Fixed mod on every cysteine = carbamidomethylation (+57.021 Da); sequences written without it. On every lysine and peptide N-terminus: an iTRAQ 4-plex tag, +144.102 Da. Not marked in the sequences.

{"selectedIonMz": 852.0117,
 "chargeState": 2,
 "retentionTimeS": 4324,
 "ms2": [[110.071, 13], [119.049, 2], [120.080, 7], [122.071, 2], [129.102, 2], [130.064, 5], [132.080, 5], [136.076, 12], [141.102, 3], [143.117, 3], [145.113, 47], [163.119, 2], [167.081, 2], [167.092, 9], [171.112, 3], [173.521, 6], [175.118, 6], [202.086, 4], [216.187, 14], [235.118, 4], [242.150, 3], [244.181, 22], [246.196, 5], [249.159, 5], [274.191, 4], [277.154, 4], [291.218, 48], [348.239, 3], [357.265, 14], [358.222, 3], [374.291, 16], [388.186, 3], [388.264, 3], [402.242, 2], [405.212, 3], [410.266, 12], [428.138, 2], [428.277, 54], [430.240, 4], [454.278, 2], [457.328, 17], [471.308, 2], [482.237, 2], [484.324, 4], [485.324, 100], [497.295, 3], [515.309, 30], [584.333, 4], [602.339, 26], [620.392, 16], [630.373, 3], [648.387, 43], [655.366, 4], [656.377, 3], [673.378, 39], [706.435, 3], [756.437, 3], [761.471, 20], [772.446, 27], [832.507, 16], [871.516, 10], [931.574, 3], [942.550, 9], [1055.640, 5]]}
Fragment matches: 291.218 (y1 +K); 428.277 (y2 +H); 515.309 (y3 +S); 602.339 (y4 +S); 673.378 (y5 +A); 772.446 (y6 +V); 871.516 (y7 +V); 942.550 (y8 +A); 1055.640 (y9 +L); 244.181 (b1 +V); 357.265 (b2 +I); 485.324 (b3 +Q); 648.387 (b4 +Y); 761.471 (b5 +L); 832.507 (b6 +A); 931.574 (b7 +V); 274.191 (y1-NH3); 410.266 (y2-H2O); 497.295 (y3-H2O); 584.333 (y4-H2O); 655.366 (y5-H2O); 630.373 (b4-H2O); 216.187 (a1); 457.328 (a3); 620.392 (a4); 143.117 (internal AV-CO); 171.112 (internal AV); 242.150 (internal IQ); 249.159 (internal YL-CO); 277.154 (internal YL); 405.212 (internal IQY); 110.071 (imm. H); 136.076 (imm. Y)
Leading candidate: VIQYLAVVASSHK, almost certain, 99%
Monoisotopic mass: 1702.0021 Da | Error: +3.9 ppm | Bonds covered: 12 of 12 | Observed mass: 1702.009 Da

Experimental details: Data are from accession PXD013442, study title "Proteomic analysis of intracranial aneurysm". The material is from Homo sapiens. The sample: material: brain vessel tissue; groups in itraq mix: control and three intracranial aneurysm subgroups (pooled). The protease used was trypsin. Note that the data were acquired on LTQ Orbitrap with HCD fragmentation.